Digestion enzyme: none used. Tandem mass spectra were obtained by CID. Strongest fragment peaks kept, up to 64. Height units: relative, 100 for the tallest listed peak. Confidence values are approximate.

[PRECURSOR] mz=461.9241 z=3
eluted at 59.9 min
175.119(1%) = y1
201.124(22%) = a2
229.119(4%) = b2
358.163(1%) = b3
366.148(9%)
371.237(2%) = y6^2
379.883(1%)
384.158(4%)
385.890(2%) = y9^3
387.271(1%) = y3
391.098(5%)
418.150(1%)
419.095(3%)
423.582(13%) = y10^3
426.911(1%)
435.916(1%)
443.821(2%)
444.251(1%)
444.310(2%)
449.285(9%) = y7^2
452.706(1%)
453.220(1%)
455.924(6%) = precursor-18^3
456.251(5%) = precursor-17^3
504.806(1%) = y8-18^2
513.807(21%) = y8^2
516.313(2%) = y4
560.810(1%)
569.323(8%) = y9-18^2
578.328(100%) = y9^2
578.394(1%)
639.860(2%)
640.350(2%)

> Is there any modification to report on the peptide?
Nope.

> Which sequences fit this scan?
1) DIEERPKELVR - 99%